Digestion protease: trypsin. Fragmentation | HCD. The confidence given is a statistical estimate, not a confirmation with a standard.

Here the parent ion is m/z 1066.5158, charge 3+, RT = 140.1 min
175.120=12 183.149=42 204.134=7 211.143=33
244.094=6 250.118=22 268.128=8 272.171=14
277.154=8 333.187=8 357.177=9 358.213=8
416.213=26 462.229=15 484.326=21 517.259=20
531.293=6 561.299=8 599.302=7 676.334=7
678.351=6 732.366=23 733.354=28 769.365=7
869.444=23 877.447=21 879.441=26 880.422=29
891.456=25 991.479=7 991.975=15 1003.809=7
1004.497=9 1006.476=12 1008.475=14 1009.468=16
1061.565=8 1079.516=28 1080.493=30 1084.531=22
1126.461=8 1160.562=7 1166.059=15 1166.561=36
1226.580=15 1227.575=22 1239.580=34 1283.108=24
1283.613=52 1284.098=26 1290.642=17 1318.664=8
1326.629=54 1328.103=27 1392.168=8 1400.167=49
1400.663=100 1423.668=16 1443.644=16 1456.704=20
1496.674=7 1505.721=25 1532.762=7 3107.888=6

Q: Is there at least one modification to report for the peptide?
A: No reportable modification.

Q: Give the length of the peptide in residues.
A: Residues: 27.

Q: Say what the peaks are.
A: y1+ +R (175.120) | y2+ +P (272.171) | y4+ +LV (484.326) | y7+ +YED (891.456) | y8+ +D (1006.476) | y14++ (869.444) | y16++ +ED (991.479) | y18++ +SV (1084.531) | y19++ +Y (1166.059) | y20++ +F (1239.580) | y21++ +S (1283.108) | y22++ +S (1326.629) | y23++ +F (1400.167) | y24++ +L (1456.704) | y12-NH3++ (733.354) | b3-H2O+ (268.128) | b21-H2O++ (1226.580) | internal PLF (358.213) | y16++ 13C (991.975) | y19++ 13C (1166.561) | y21++ 13C (1283.613) | y23++ 13C (1400.663)

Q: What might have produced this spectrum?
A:
1) TSPLFSSFYSVEDRVETFVDYEDLVPR | very high

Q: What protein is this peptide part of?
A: DUF3108 domain-containing protein (Bd1501, Q6MMX2, Bdellovibrio bacteriovorus), residues 193 to 219.

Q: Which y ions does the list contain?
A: y1, y2, y4, y7, y8, y14, y16, y18, y19, y20, y21, y22, y23 and y24.